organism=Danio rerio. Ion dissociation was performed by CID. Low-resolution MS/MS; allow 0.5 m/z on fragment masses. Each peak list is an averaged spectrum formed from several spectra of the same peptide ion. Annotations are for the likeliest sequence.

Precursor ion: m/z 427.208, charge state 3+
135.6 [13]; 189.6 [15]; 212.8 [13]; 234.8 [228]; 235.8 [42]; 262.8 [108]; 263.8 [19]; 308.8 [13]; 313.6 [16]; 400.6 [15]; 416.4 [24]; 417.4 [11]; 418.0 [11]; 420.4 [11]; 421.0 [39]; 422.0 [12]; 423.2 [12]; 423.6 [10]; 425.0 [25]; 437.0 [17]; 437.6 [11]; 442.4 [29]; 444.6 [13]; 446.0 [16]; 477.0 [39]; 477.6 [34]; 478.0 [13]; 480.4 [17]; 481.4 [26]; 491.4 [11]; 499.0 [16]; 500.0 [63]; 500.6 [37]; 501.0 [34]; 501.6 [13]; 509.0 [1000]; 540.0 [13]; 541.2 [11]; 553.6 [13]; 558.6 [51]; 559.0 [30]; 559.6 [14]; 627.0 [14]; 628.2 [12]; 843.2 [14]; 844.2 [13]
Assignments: 509.0 [y9^2], 558.6 [y10^2], 262.8 [b2]
Proposed peptides:
1. YVGSM[Oxidation]VSDIHR [99%]
Calculated mass: 1278.6027 Da; Cleavages seen: 2 of 10